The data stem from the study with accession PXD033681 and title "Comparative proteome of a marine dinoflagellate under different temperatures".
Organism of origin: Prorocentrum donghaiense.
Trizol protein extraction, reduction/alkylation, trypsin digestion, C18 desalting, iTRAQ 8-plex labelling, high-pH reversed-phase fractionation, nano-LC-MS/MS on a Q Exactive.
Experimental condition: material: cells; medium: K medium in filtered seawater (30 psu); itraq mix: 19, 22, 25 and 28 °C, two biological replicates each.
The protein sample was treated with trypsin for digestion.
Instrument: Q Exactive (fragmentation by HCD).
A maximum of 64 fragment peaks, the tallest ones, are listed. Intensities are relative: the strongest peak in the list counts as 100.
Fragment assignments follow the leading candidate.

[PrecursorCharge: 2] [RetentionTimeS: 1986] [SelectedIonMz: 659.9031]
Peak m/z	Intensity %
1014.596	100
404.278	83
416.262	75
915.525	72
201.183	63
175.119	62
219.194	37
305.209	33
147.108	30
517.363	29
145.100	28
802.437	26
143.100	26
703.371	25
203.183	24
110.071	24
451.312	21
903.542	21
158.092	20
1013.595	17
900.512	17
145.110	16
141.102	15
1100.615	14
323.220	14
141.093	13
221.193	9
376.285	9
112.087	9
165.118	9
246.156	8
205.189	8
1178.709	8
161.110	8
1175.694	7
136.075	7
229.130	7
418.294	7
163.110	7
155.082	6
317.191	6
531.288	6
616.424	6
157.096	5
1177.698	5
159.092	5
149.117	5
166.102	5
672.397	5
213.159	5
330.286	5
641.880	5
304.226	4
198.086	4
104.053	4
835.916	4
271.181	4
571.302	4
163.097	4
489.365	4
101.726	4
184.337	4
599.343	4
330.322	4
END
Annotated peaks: 175.119 (y1+) | 246.156 (y2+) | 317.191 (y3+) | 416.262 (y4+) | 531.288 (y5+) | 703.371 (y7+) | 802.437 (y8+) | 915.525 (y9+) | 404.278 (b1+) | 517.363 (b2+) | 616.424 (b3+) | 903.542 (b6+) | 158.092 (y1-NH3+) | 229.130 (y2-NH3+) | 376.285 (a1+) | 489.365 (a2+) | 213.159 (int(LV)) | 112.087 (immonium R-NH3) | 305.209 (cleaved tag)
Proposed peptides: {"(+304.21)-VLVATDVAAR": "99%"}
Calculated mass: 1317.7923 Da
Error: -0.5 ppm
Intensity explained: 45%
Bond coverage: 8 of 9
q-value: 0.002
Stretches of unproven order: A4-T5